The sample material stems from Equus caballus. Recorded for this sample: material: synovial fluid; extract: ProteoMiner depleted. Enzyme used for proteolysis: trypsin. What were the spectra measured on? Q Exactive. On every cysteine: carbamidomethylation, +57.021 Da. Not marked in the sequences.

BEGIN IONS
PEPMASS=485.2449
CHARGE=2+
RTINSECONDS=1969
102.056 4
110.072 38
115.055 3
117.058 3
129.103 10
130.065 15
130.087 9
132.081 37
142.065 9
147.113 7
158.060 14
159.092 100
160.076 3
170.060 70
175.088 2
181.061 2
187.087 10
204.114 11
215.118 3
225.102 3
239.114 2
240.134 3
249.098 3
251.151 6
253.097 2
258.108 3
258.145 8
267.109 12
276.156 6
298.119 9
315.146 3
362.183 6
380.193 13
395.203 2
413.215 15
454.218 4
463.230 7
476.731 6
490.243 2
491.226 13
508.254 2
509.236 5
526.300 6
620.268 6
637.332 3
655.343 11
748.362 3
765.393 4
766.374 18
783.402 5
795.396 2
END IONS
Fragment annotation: 147.113 -> y(1)+, 276.156 -> y(2)+, 413.215 -> y(3)+, 526.300 -> y(4)+, 655.343 -> y(5)+, 783.402 -> y(6)+, 315.146 -> b(2)+, 129.103 -> y(1)-H2O+, 130.087 -> y(1)-NH3+, 258.145 -> y(2)-H2O+, 395.203 -> y(3)-H2O+, 637.332 -> y(5)-H2O+, 765.393 -> y(6)-H2O+, 766.374 -> y(6)-NH3+, 298.119 -> b(2)-NH3+, 476.731 -> precursor-NH3++, 239.114 -> HE-CO internal, 249.098 -> HE-H2O internal, 251.151 -> LH internal, 258.108 -> QE internal, 267.109 -> HE internal, 362.183 -> ELH-H2O internal, 380.193 -> ELH internal, 508.254 -> QELH internal, 509.236 -> ELHE internal, 102.056 -> E immonium, 110.072 -> H immonium, 159.092 -> W immonium
Hits:
1) WQELHEK [firm]
Modified residues: none; Formula: C44H64N12O13; Calculated mass: 968.4716 Da; Matched intensity: 58%; Bonds covered: 6 of 6; Organism: Equus caballus; Residues the ladder does not order: none